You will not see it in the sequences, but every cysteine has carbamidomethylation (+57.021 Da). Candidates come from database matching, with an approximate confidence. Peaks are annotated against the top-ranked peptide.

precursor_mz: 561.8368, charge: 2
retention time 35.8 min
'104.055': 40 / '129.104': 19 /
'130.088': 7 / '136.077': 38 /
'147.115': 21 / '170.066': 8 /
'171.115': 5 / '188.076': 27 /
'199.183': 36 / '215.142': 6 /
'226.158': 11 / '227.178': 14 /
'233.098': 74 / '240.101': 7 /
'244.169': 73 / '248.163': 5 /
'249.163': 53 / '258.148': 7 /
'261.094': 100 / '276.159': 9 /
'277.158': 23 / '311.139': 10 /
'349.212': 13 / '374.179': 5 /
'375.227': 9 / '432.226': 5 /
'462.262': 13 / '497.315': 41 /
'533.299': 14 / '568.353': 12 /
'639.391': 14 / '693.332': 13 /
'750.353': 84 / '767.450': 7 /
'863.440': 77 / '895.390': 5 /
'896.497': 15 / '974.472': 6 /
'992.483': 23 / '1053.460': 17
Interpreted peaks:
- 147.12: y1+ +K
- 497.32: y5+
- 249.16: y5++
- 568.35: y6+ +A
- 639.39: y7+ +A
- 767.45: y8+ +Q
- 896.50: y9+ +E
- 227.18: b2+ +LI
- 129.10: y1-H2O+
- 130.09: y1-NH3+
- 199.18: a2+
Matches:
  LIEQAAPPGVK [0.99]
Elemental formula: C51H87N13O15; Calculated monoisotopic mass: 1121.6445 Da; Cleavages seen: 6 of 10; Stretches of unproven order: P7-V10
Likely interfering peptide: MEIGCASVEK [z=2] - b2+ 261.09, y2+ 276.16, b3+ 374.18, y3+ 375.23, y4+ 462.26, y5+ 533.30, y6+ 693.33, y7+ 750.35, y8+ 863.44, y9+ 992.48

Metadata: Proteins were proteolysed with trypsin. MS/MS on Q Exactive HF-X, fragmentation by HCD.